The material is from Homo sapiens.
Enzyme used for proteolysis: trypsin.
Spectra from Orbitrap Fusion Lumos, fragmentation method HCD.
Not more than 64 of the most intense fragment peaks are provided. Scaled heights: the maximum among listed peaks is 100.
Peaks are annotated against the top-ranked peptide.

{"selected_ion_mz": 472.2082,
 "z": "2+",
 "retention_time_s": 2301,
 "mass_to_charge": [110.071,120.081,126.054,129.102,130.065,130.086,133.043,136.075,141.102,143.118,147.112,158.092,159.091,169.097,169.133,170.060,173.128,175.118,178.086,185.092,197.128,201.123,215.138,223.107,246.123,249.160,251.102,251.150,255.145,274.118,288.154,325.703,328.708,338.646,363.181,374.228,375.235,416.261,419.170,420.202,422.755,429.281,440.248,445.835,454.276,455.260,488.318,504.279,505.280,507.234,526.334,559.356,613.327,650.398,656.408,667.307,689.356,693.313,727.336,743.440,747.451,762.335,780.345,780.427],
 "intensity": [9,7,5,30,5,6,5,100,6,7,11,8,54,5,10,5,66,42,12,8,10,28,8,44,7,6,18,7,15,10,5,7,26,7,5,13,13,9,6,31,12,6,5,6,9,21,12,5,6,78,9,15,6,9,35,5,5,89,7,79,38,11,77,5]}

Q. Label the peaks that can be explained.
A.
- y1 +R, 175.118
- y3 +MG, 363.181
- y4 +G, 420.202
- y5 +S, 507.234
- y6 +W, 693.313
- y7 +S, 780.345
- b2 +YS, 251.102
- y1-NH3, 158.092
- y6-NH3++, 338.646
- y7-H2O, 762.335
- b3-H2O, 419.170
- a2, 223.107
- int. SW-CO, 246.123
- int. SW, 274.118
- imm(Y), 136.075
- imm(W), 159.091

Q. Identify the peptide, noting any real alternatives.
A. {"YSWSGMGR": "99%"}